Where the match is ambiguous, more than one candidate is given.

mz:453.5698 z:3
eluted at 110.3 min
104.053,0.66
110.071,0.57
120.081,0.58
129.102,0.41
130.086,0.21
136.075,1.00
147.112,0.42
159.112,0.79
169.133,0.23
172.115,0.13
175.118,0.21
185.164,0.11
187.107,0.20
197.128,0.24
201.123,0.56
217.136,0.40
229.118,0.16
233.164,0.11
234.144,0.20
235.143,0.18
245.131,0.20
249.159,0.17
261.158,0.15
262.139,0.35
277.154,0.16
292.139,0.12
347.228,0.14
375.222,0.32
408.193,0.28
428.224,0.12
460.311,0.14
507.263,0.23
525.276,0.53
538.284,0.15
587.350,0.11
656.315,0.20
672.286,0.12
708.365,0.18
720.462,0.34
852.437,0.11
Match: MLYVPVMPGHSK [99%]
PTMs: none; Molecular formula: C62H99N15O15S2; Calculated mass: 1357.6886 Da; Error: -0.8 ppm; Bonds covered: 8 of 11; Taxon: Sparus aurata; Neutral mass: 1357.688 Da
Explained peaks:
| m/z | ion |
|---|---|
| 136.075 | Y immonium |
| 104.053 | M immonium |
| 110.071 | H immonium |
| 525.276 | y5 |
| 147.112 | y1 |
| 129.102 | y1-H2O |
| 217.136 | a2 |
| 408.193 | b3 |
| 197.128 | int(VP) |
| 507.263 | b4 |
| 169.133 | int(VP-CO) |
| 130.086 | y1-NH3 |
| 245.131 | b2 |
| 656.315 | y6 |
| 234.144 | y2 |
| 249.159 | int(LY-CO) |
| 277.154 | int(LY) |
| 292.139 | int(PGH) |
| 428.224 | y4 |
| 852.437 | y8 |

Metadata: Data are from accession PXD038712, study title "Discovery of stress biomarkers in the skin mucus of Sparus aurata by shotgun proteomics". Source organism: Sparus aurata. Recorded for this sample: material: skin mucus; treatment: hypoxia. Digestion of the proteins employed trypsin. MS used: Q Exactive.